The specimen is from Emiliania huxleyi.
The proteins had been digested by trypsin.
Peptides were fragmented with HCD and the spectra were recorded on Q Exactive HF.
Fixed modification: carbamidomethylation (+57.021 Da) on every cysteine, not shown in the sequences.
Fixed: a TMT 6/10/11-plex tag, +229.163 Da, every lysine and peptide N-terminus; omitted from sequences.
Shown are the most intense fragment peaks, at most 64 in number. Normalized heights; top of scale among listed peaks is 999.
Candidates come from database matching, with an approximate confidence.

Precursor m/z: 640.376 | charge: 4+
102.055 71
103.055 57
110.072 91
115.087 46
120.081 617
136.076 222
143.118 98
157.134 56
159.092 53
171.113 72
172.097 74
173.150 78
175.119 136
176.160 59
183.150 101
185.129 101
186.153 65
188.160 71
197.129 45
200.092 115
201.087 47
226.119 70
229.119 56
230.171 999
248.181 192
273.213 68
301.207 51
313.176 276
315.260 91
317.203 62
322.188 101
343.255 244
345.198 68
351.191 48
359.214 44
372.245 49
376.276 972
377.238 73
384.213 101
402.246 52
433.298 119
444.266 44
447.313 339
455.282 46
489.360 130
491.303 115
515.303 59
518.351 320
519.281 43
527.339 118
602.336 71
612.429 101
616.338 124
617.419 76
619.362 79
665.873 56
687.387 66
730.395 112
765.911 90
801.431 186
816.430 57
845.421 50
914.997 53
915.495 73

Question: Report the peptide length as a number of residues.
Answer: 20 residues in total.

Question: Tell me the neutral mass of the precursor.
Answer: 2557.475 Da [(m/z − 1.00728) × 4].

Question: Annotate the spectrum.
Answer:
y(1) +K 376.276
y(2) +A 447.313
y(3) +A 518.351
y(4) +V 617.419
b(8)++ 616.338
b(9)++ +V 665.873
b(10)++ +E 730.395
b(11)++ +A 765.911
b(12)++ +A 801.431
b(15)++ +VAG 914.997
immonium E 102.055
intact tag 230.171
b(15)++ isotope 915.495

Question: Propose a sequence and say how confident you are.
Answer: NSGAGKEEVEAAVAGLVAAK, 0.99

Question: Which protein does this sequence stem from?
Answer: WHEP-TRS domain-containing protein (EMIHUDRAFT_456477, R1FBQ4), residues 22 to 41.

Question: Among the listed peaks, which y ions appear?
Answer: y1, y2, y3 and y4.

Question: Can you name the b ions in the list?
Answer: b8, b9, b10, b11, b12 and b15.